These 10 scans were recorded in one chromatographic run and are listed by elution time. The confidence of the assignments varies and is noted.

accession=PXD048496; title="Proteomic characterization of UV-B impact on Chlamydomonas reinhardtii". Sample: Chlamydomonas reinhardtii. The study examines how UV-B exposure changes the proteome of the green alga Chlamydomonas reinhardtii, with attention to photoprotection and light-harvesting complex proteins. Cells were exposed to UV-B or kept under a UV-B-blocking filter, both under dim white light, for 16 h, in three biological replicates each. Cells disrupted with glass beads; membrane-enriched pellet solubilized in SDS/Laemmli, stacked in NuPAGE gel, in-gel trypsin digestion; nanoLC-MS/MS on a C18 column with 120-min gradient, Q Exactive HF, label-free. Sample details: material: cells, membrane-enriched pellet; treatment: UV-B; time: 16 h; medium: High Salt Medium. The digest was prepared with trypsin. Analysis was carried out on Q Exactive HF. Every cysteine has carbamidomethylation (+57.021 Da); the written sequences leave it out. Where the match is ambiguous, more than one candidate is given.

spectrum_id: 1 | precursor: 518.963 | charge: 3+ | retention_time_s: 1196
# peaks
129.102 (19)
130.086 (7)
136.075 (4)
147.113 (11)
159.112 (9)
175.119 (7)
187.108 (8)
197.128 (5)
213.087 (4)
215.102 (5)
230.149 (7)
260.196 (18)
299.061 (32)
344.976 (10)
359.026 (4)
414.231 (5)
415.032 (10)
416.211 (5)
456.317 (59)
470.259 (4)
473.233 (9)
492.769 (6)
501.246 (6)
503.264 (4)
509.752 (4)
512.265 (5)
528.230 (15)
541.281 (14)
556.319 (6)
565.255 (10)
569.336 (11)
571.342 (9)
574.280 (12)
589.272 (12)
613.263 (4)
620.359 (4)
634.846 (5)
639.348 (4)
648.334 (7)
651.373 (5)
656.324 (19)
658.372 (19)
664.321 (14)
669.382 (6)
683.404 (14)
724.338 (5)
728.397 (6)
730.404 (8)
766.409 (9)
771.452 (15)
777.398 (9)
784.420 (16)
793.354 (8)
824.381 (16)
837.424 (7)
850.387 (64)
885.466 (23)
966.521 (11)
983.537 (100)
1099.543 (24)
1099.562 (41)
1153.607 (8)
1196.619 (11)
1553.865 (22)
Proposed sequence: (+27.99)-SVTKKPDLSDPVLK
Probability correct: 85%
Close rivals: anything else (15%)
Neutral mass: 1553.867 Da
Matched peaks: 129.102 -> y1-H2O, 130.086 -> y1-NH3, 147.113 -> y1, 187.108 -> a2, 197.128 -> int(PV), 213.087 -> int(PD), 215.102 -> b2, 230.149 -> int(TK), 260.196 -> y2, 456.317 -> y4, 492.769 -> b9²⁺, 528.230 -> int(PDLSD), 541.281 -> b10-H2O²⁺, 556.319 -> y10²⁺, 571.342 -> y5, 620.359 -> y11²⁺, 639.348 -> b12-H2O²⁺, 648.334 -> b12²⁺, 651.373 -> b6-H2O, 658.372 -> y6, 669.382 -> b6, 766.409 -> b7-H2O, 771.452 -> y7, 784.420 -> b7, 966.521 -> b9-H2O, 983.537 -> y9, 1099.562 -> b10, 1196.619 -> b11

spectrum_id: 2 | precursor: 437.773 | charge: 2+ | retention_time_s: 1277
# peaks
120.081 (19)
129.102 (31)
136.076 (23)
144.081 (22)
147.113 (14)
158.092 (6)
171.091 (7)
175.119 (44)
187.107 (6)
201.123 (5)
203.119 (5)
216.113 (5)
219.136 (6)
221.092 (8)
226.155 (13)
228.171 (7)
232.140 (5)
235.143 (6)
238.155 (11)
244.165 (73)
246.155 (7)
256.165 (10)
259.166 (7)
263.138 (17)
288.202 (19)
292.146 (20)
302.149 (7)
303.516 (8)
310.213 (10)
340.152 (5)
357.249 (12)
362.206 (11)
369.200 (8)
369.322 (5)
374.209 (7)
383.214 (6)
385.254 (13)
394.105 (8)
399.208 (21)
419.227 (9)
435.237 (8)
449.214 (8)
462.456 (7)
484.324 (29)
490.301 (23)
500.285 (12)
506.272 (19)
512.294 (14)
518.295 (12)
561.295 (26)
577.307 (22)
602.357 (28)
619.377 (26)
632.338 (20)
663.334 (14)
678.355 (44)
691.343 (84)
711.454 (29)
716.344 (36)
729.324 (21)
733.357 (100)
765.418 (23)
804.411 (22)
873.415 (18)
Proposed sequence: K(+27.99)VYVLPK
Probability correct: 45%
Close rivals: (+27.99)-KVYVLPK (40%); anything else (15%)
Neutral mass: 873.531 Da
Matched peaks (top candidate): 129.102 -> a1, 136.076 -> Y immonium, 147.113 -> y1, 226.155 -> y2-H2O, 228.171 -> a2, 238.155 -> b2-H2O, 244.165 -> y2, 256.165 -> b2, 310.213 -> int(VLP), 357.249 -> y3, 362.206 -> int(VYV), 419.227 -> b3, 490.301 -> a4, 500.285 -> b4-H2O, 518.295 -> b4, 602.357 -> y5-NH3, 619.377 -> y5

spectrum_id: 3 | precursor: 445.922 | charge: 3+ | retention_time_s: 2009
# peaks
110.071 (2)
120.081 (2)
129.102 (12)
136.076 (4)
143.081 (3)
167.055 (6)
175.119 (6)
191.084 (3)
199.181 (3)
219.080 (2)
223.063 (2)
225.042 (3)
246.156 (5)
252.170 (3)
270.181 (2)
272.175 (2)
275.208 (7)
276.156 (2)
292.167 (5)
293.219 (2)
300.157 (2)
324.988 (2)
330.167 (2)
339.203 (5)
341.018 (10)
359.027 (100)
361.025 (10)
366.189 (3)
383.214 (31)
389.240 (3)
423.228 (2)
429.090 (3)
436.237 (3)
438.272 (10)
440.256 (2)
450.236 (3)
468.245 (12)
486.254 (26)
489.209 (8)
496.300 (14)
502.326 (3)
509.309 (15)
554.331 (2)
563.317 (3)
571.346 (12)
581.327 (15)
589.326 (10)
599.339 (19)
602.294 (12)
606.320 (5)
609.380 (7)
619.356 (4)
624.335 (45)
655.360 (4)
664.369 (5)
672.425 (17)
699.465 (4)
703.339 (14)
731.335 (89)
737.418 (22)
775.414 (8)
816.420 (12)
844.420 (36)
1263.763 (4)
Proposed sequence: (+27.99)-LKSEILDAYKK
Probability correct: 90%
Close rivals: none close
Neutral mass: 1334.744 Da
Matched peaks: 129.102 -> y1-H2O, 136.076 -> Y immonium, 252.170 -> b2-H2O, 270.181 -> b2, 275.208 -> y2, 300.157 -> int(LDA), 330.167 -> int(SEI), 339.203 -> b3-H2O, 438.272 -> y3, 468.245 -> b4-H2O, 486.254 -> b4, 509.309 -> y4, 571.346 -> a5, 581.327 -> b5-H2O, 589.326 -> y10-NH3²⁺, 599.339 -> b5, 606.320 -> y5-H2O, 624.335 -> y5, 737.418 -> y6

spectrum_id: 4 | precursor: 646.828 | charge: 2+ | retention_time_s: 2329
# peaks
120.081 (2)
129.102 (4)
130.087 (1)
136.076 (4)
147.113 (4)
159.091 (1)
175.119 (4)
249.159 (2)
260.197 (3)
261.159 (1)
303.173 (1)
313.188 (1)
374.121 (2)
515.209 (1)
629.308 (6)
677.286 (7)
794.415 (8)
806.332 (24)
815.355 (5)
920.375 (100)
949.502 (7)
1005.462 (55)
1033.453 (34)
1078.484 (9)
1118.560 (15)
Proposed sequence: (+27.99)-RDETFENIIK
Probability correct: 65%
Close rivals: anything else (35%)
Neutral mass: 1291.641 Da
Matched peaks: 120.081 -> F immonium, 129.102 -> y1-H2O, 130.087 -> y1-NH3, 147.113 -> y1, 260.197 -> y2, 677.286 -> b5, 806.332 -> b6, 920.375 -> b7, 1005.462 -> a8, 1033.453 -> b8

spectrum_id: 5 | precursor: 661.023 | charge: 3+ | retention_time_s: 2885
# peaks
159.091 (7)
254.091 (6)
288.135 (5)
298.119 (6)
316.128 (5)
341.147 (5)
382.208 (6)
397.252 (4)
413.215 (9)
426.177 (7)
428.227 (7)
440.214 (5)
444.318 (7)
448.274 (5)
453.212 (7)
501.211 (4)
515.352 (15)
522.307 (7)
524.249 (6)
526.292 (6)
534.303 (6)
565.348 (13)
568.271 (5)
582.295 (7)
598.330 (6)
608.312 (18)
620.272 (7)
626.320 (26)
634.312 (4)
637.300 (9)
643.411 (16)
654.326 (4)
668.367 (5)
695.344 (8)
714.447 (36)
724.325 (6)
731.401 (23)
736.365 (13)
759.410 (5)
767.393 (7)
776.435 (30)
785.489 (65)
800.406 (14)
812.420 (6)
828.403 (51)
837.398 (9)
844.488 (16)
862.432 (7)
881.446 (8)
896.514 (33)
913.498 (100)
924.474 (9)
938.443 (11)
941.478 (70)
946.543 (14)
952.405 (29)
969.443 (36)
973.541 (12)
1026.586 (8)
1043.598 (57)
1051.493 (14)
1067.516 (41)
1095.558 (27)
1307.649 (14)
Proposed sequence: (+27.99)-TWQGKPENVQAAQAALLK
Probability correct: 35%
Close rivals: anything else (65%)
Neutral mass: 1980.047 Da
Matched peaks: 159.091 -> W immonium, 288.135 -> a2, 298.119 -> b2-H2O, 316.128 -> b2, 341.147 -> int(PEN), 413.215 -> int(NVQA), 426.177 -> b3-H2O, 440.214 -> int(PENV), 444.318 -> y4, 501.211 -> b4, 515.352 -> y5, 568.271 -> int(PENVQ), 634.312 -> b11²⁺, 643.411 -> y6, 668.367 -> y13-NH3²⁺, 714.447 -> y7, 785.489 -> y8, 837.398 -> b7-H2O, 896.514 -> y9-NH3, 952.405 -> b8-NH3, 969.443 -> b8, 1051.493 -> b9-NH3

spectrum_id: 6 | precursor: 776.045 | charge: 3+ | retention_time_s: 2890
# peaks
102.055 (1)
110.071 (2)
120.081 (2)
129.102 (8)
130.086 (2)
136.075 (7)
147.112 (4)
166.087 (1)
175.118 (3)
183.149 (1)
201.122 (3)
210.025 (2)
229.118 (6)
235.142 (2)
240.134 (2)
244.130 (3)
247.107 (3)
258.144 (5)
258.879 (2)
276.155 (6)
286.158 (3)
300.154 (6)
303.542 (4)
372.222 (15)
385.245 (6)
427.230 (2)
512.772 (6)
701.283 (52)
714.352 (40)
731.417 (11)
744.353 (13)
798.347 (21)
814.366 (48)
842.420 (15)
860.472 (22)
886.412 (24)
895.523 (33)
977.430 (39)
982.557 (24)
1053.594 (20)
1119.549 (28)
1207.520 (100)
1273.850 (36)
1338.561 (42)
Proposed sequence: (+27.99)-TREGNDLYTEMKESGVIVEK
Probability correct: 35%
Close rivals: anything else (65%)
Neutral mass: 2325.113 Da
Matched peaks: 102.055 -> a1, 129.102 -> y1-H2O, 130.086 -> y1-NH3, 136.075 -> Y immonium, 147.112 -> y1, 201.122 -> int(DL-CO), 229.118 -> int(DL), 244.130 -> int(SGV), 258.144 -> y2-H2O, 276.155 -> y2, 701.283 -> b6, 798.347 -> b13²⁺, 814.366 -> b7, 860.472 -> y8, 977.430 -> b8, 1207.520 -> b10, 1338.561 -> b11

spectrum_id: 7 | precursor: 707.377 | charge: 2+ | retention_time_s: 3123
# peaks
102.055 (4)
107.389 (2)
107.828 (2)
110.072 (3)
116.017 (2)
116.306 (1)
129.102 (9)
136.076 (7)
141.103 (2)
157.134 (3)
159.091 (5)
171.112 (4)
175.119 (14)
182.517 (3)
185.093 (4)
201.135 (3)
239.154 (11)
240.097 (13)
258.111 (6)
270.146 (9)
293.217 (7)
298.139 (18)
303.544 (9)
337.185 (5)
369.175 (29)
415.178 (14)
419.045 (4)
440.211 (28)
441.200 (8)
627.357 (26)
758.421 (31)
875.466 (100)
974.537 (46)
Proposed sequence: (+27.99)-TPAAAVTFANAPVR
Probability correct: 40%
Close rivals: anything else (60%)
Neutral mass: 1412.739 Da
Matched peaks: 102.055 -> a1, 171.112 -> int(AV), 175.119 -> y1, 270.146 -> a3, 298.139 -> b3, 369.175 -> b4, 440.211 -> b5, 627.357 -> y6, 875.466 -> y8, 974.537 -> y9

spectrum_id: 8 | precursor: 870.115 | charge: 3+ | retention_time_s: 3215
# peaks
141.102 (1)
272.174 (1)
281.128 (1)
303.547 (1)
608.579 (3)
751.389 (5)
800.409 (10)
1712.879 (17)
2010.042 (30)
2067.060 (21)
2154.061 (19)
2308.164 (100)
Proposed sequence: LWGPSGPAELDLSRPAATAAASANAGR selected as M+1
Probability correct: 60%
Close rivals: anything else (40%)
Neutral mass: 2607.323 Da (M+1 peak)
Matched peaks: 272.174 -> a2, 800.409 -> y17²⁺, 1712.879 -> y18, 2010.042 -> y21, 2067.060 -> y22, 2154.061 -> y23, 2308.164 -> y25

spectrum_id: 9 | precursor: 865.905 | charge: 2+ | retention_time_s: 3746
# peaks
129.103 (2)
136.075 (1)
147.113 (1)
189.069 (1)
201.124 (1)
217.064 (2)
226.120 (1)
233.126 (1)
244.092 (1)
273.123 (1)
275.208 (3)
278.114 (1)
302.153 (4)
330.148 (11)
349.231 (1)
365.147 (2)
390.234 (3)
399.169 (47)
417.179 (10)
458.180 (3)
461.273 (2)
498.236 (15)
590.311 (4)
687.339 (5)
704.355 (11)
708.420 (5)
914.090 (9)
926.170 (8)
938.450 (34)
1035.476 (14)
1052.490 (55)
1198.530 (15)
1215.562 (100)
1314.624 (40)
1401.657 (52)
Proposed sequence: (+27.99)-GMLSVYNSFNEADKK
Probability correct: 90%
Close rivals: none close
Neutral mass: 1729.795 Da
Matched peaks: 129.103 -> y1-H2O, 136.075 -> Y immonium, 147.113 -> y1, 189.069 -> a2, 201.124 -> int(LS), 217.064 -> b2, 244.092 -> int(NE), 275.208 -> y2, 278.114 -> int(YN), 302.153 -> a3, 330.148 -> b3, 365.147 -> int(YNS), 390.234 -> y3, 399.169 -> b4-H2O, 417.179 -> b4, 461.273 -> y4, 498.236 -> b5-H2O, 590.311 -> y5, 687.339 -> y6-NH3, 704.355 -> y6, 938.450 -> y8, 1035.476 -> y9-NH3, 1052.490 -> y9, 1198.530 -> y10-NH3, 1215.562 -> y10, 1314.624 -> y11, 1401.657 -> y12

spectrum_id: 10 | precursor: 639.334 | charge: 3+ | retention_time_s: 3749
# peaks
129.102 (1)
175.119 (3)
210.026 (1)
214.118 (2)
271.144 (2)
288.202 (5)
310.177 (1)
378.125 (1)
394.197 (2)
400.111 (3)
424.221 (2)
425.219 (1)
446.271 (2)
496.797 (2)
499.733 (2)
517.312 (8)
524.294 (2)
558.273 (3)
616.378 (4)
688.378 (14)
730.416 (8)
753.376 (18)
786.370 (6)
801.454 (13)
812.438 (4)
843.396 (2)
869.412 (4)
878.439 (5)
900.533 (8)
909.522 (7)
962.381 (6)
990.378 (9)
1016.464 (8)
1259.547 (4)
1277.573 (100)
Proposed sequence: (+27.99)-SYKEIHTEVANVASALR
Probability correct: 85%
Close rivals: anything else (15%)
Neutral mass: 1914.980 Da
Matched peaks: 175.119 -> y1, 288.202 -> y2, 446.271 -> y4, 499.733 -> b8-H2O²⁺, 517.312 -> y5, 558.273 -> b9²⁺, 616.378 -> y6, 730.416 -> y7, 786.370 -> b6, 801.454 -> y8, 869.412 -> b7-H2O, 900.533 -> y9, 1016.464 -> b8